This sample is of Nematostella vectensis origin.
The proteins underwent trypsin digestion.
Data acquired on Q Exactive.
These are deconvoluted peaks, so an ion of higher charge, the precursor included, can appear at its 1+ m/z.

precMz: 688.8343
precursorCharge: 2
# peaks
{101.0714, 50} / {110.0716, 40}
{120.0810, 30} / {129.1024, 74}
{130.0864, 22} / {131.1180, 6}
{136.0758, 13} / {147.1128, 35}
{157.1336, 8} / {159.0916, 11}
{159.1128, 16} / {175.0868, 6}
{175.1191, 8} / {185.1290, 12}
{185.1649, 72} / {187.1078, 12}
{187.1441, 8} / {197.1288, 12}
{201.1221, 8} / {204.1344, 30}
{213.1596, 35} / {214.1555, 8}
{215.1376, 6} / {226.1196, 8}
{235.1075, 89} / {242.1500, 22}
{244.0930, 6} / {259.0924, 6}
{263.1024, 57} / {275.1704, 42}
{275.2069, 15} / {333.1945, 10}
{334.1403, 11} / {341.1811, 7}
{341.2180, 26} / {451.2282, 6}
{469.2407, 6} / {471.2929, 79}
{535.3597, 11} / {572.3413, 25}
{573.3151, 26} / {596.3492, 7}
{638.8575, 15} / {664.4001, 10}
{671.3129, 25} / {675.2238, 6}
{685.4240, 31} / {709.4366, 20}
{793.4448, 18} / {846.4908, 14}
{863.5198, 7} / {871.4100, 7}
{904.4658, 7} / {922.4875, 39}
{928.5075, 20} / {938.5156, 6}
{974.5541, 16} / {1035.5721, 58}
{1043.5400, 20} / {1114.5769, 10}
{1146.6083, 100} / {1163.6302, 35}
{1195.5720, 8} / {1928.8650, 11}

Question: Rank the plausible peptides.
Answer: DFADNELTPVAGK
Match confidence: probable
Lower-ranked matches: -

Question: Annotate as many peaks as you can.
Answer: y1 at 147.1128, y2 at 204.1344, y3 at 275.1704, y5 at 471.2929, y6 at 572.3413, y7 at 685.4240, y9 at 928.5075, y10 at 1043.5400, y11 at 1114.5769, b2 at 263.1024, b3 at 334.1403, y1-H2O at 129.1024, y1-NH3 at 130.0864, y2-NH3 at 187.1078, b6-NH3 at 675.2238, a2 at 235.1075, imm F at 120.0810

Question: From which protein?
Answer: Short-chain specific acyl-CoA dehydrogenase, mitochondrial (NEMVEDRAFT_v1g179716, A7RMA8), residues 54 to 66.

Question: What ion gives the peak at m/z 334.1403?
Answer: m/z: 334.1403 | Ion: b3 | Description: the first 3 residues (DFA), charge 1+